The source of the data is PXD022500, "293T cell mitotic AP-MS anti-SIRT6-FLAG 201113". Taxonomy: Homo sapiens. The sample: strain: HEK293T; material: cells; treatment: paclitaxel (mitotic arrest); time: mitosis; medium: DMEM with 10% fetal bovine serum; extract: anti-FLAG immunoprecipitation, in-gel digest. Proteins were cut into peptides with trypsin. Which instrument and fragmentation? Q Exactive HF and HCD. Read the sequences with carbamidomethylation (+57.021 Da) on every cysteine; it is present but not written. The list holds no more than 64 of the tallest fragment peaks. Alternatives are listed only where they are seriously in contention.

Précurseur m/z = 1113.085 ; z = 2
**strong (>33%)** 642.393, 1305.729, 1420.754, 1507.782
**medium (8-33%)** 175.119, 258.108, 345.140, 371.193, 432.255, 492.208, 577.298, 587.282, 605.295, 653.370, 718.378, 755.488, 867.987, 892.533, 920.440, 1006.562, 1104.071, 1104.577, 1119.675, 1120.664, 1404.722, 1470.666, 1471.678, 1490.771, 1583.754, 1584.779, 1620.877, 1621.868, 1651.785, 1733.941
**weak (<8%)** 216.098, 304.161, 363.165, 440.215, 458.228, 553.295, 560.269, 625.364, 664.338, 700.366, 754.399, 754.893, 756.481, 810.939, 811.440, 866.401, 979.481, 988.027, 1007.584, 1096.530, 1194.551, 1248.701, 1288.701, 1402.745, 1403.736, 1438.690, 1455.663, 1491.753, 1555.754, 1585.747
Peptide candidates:
1. FSQELLSN(deam)GELNHLPLKER 0.99
Calculated mass: 2224.1488 Da; Matched intensity: 83%; Backbone bonds with an ion: 15 of 18; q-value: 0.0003; Source protein: Nucleolar transcription factor 1 (UBTF, P17480); Protein positions: 578-596; Species: Homo sapiens; Neutral mass: 2224.155 Da
Fragment annotation:
| m/z | ion |
|---|---|
| 175.119 | y1 |
| 216.098 | int. SQ |
| 258.108 | int. QE |
| 304.161 | y2 |
| 345.140 | int. SQE |
| 363.165 | b3 |
| 371.193 | int. QEL |
| 432.255 | y3 |
| 458.228 | int. SQEL |
| 492.208 | b4 |
| 577.298 | a5 |
| 587.282 | b5-H2O |
| 605.295 | b5 |
| 625.364 | y5-NH3 |
| 642.393 | y5 |
| 653.370 | y11 2+ |
| 700.366 | b6-H2O |
| 718.378 | b6 |
| 754.399 | y13 2+ |
| 755.488 | y6 |
| 810.939 | y14 2+ |
| 811.440 | y14 2+ isotope |
| 892.533 | y7 |
| 920.440 | b8 |
| 1006.562 | y8 |
| 1104.071 | p-H2O 2+ |
| 1104.577 | p-NH3 2+ |
| 1119.675 | y9 |
| 1248.701 | y10 |
| 1288.701 | y11-NH3 |
| 1305.729 | y11 |
| 1402.745 | y12-H2O |
| 1403.736 | y12-NH3 |
| 1420.754 | y12 |
| 1470.666 | b13 |
| 1471.678 | b13 isotope |
| 1490.771 | y13-NH3 |
| 1507.782 | y13 |
| 1583.754 | b14 |
| 1620.877 | y14 |
| 1621.868 | y14 isotope |
| 1733.941 | y15 |